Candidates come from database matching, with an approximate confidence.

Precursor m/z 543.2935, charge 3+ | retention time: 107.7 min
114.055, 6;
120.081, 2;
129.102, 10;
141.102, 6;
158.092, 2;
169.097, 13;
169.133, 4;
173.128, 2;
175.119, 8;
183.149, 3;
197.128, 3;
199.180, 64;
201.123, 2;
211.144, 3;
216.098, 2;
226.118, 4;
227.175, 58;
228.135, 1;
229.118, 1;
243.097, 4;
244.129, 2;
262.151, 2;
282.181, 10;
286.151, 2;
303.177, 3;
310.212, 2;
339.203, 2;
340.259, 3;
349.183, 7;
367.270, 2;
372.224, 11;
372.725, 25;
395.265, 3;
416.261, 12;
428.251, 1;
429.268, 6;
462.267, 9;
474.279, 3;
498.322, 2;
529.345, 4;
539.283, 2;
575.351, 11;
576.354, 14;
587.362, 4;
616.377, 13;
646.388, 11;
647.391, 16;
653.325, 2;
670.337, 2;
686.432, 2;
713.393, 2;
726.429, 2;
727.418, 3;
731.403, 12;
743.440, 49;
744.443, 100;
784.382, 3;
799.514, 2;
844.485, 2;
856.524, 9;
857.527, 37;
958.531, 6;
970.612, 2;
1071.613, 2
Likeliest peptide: (+42.01)-AEADKLNIDSIIQR
ID confidence: very likely, 90%
Competing matches: none
Modified residues: acetylation on the N-terminus; Monoisotopic mass: 1626.8577 Da; Error: +0.6 ppm; Bonds covered: 11 of 13; Precursor neutral mass: 1626.859 Da
Fragment annotation: 114.055 is b1, 158.092 is y1-NH3, 175.119 is y1, 243.097 is b2, 286.151 is y2-NH3, 303.177 is y2, 416.261 is y3, 529.345 is y4, 616.377 is y5, 670.337 is b6, 713.393 is y6-H2O, 731.403 is y6, 784.382 is b7, 844.485 is y7, 958.531 is y8, 1071.613 is y9
Probable second peptide in the scan: LILPALISSR, charge 2, m/z 541.85; its peaks: 227.175 is b2, 262.151 is y2, 340.259 is b3, 349.183 is y3, 462.267 is y4, 575.351 is y5, 646.388 is y6, 743.440 is y7, 856.524 is y8

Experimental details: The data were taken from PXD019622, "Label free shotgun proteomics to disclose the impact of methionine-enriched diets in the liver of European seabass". Taxon: Dicentrarchus labrax. The sample: material: liver; time: 85 days of feeding. Proteolysis: trypsin. Acquisition instrument: Q Exactive.